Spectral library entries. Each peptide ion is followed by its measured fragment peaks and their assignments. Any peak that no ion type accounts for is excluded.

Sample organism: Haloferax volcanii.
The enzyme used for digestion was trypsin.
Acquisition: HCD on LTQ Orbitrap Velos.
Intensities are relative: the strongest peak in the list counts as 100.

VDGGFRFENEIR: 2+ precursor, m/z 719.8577
612.809 / 100 [y10++]
288.203 / 74 [y2]
175.119 / 60 [y1]
1123.517 / 37 [a10]
807.400 / 33 [y6]
1151.507 / 27 [b10]
120.081 / 25 [imm(F)]
946.471 / 21 [y7-NH3]
1322.617 / 18 [y11-NH3]
531.288 / 16 [y4]
660.338 / 14 [y5]
1207.593 / 12 [y10-NH3]
271.176 / 12 [y2-NH3]
158.092 / 12 [y1-NH3]
187.108 / 11 [a2]
1022.476 / 11 [b9]
215.102 / 10 [b2]
908.437 / 9 [b8]
112.087 / 6 [imm(R-NH3)]
604.294 / 5 [y10-NH3++]
514.261 / 5 [y4-NH3]
1150.554 / 4 [y9-NH3]
632.313 / 4 [b6]
102.055 / 4 [imm(E)]
603.803 / 4 [y10-H2O++]
272.121 / 4 [b3]
473.743 / 4 [y7-NH3++]
Confidence: 99%

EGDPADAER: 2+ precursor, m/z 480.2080
658.313 / 100 [y6]
561.262 / 95 [y5]
375.198 / 57 [y3]
329.661 / 53 [y6++]
175.119 / 50 [y1]
490.226 / 45 [y4]
284.123 / 21 [internal DPA]
102.055 / 17 [a1]
169.060 / 13 [b2-H2O]
Confidence: 99%